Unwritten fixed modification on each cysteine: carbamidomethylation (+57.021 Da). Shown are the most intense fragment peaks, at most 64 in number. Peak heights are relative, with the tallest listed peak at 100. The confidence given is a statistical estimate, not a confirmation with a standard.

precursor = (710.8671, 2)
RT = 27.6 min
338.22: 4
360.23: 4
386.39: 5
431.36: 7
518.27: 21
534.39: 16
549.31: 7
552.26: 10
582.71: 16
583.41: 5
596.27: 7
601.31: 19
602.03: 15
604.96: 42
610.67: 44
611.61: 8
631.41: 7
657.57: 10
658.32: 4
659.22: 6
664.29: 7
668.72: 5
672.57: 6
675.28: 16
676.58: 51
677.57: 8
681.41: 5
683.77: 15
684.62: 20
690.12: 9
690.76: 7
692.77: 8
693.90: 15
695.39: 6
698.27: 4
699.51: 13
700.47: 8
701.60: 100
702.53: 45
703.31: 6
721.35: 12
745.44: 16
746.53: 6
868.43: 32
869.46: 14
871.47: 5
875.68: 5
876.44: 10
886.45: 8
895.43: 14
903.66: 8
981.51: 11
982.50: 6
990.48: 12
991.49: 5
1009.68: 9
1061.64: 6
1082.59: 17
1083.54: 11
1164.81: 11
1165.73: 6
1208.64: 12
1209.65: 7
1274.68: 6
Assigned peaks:
* 518.27 = y4
* 631.41 = y5 +I
* 745.44 = y6 +N
* 876.44 = y7 +M
* 990.48 = y8 +N
* 1061.64 = y9 +A
* 1208.64 = y10 +F
* 604.96 = y10(2+)
* 360.23 = b3 +VIF
* 431.36 = b4 +A
* 676.58 = b6 +NM
* 903.66 = b8 +NI
* 1274.68 = b11 +NEQ
* 386.39 = y3-18
* 886.45 = b8-17
* 701.60 = precursor-18(2+)
* 677.57 = b6 M+1
* 746.53 = y6 M+1
* 991.49 = y8 M+1
* 1209.65 = y10 M+1
Sequence: VIFANMNINEQK [0.99]
PTMs: none; Chemical formula: C62H101N17O19S; Matched intensity: 40%; Bonds covered: 8 of 11; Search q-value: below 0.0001; Measured neutral mass: 1419.720 Da

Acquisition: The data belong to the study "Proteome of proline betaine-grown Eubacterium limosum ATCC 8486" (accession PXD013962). In terms of species, the sample is from Eubacterium limosum. Anaerobic cultures harvested at OD600 0.45; cryogrinding, RIPA and urea/thiourea lysis, TCA precipitation, trypsin digestion; 2D LC (high-pH C18, 8 fractions, then low-pH C18) on Orbitrap Fusion with CID/ETD ion-trap MS2. The sample: strain: ATCC 8486; material: cells; medium: defined medium with 50 mM proline betaine; treatment: growth substrate proline betaine. Enzyme used for proteolysis: trypsin. Spectra were acquired on Orbitrap Fusion. Expect fragment mass errors of up to 0.5 m/z.